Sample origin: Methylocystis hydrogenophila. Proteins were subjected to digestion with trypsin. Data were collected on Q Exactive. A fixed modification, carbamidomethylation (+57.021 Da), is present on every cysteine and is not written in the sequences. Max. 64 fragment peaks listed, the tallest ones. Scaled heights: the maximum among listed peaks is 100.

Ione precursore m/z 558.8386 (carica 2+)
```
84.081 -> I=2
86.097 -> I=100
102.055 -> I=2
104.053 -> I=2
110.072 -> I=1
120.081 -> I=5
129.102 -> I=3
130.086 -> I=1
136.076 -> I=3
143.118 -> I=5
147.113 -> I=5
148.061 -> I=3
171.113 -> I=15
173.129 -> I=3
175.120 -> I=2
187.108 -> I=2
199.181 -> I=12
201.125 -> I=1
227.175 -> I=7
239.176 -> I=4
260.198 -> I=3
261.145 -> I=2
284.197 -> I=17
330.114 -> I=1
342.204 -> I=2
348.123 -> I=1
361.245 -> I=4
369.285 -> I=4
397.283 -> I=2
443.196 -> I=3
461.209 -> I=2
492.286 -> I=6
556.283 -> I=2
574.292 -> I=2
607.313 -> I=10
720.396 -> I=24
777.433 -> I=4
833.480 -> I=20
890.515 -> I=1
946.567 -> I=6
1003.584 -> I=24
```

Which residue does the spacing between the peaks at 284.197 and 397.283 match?
Difference 113.086, in line with leucine or isoleucine (L/I) (residue mass 113.084).

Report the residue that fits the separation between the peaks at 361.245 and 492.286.
Between the peaks lies a gap of 131.041, matching methionine (M), for which the residue mass is 131.040.

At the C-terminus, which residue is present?
Lysine, symbol K.

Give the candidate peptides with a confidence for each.
IGLLLDMTLK
ID confidence: very high
Also possible: none

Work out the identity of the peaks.
147.113: y1 +K, 260.198: y2 +L, 361.245: y3 +T, 492.286: y4 +M, 607.313: y5 +D, 720.396: y6 +L, 833.480: y7 +L, 946.567: y8 +L, 1003.584: y9 +G, 171.113: b2 +IG, 284.197: b3 +L, 397.283: b4 +L, 129.102: y1-H2O, 130.086: y1-NH3, 143.118: a2, 369.285: a4, 199.181: LL-CO internal, 227.175: LL internal, 330.114: DMT-H2O internal, 342.204: LLD internal, 348.123: DMT internal, 461.209: LDMT internal, 84.081: immonium K-NH3, 86.097: immonium L/I, 104.053: immonium M

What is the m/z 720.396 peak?
The signal at m/z 720.396 corresponds to y6, namely the last 6 residues (LDMTLK), charge 1+.

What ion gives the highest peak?
m/z 86.097 is identified as immonium L/I, representing the immonium ion of leucine or isoleucine.

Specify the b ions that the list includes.
b2, b3 and b4.